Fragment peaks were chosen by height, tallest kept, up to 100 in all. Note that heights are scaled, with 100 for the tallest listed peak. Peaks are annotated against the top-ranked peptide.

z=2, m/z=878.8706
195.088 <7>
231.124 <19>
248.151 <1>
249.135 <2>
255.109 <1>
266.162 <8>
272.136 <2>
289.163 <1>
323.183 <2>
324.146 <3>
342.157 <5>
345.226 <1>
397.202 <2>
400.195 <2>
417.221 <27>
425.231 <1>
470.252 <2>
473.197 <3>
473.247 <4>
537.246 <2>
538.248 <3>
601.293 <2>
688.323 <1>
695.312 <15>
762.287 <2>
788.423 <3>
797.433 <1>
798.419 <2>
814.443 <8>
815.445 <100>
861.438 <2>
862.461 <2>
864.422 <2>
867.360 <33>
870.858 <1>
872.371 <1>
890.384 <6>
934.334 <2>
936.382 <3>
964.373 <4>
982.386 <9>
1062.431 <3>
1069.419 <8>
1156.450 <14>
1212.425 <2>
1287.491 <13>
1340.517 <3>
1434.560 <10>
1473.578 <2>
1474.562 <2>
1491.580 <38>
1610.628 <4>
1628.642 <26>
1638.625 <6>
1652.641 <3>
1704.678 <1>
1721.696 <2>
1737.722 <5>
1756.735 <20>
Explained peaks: 289.163: y2 +NR | 417.221: y4 +GA | 695.312: y6 +YD | 867.360: y8 +GD | 982.386: y9 +N[Deamidated] | 1069.419: y10 +S | 1156.450: y11 +S | 1287.491: y12 +M | 1434.560: y13 +F | 1491.580: y14 +G | 1628.642: y15 +H | 266.162: b2 +KH | 323.183: b3 +G | 470.252: b4 +F | 601.293: b5 +M | 688.323: b6 +S | 890.384: b8 +SN[Deamidated] | 1062.431: b10 +GD | 1340.517: b12 +YD | 272.136: y2-NH3 | 400.195: y4-NH3 | 964.373: y9-H2O | 1473.578: y14-H2O | 1474.562: y14-NH3 | 1610.628: y15-H2O | 248.151: b2-H2O | 249.135: b2-NH3 | 872.371: b8-H2O | 1756.735: precursor | 195.088: int. HG | 342.157: int. HGF | 473.197: int. HGFM
Best hit: KHGFMSSN[Deamidated]GDYDGANR - 0.99
Mods: deamidation on N8
Chemical formula: C72H105N23O27S
Bonds covered: 11 of 15
Protein: Coatomer subunit delta (RET2, P43621)
Protein positions: 176-191
Species: Saccharomyces cerevisiae
Measured neutral mass: 1755.727 Da
Residues the ladder does not order: G9-D10, Y11-D12, G13-A14, N15-R16

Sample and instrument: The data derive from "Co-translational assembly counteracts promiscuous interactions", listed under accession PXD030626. This one is from Saccharomyces cerevisiae. Experimental condition: material: affinity pull-down eluate. Protease: trypsin. Spectrometer: Orbitrap Fusion Lumos. Charge deconvolution was applied to those fragments whose charge was readable.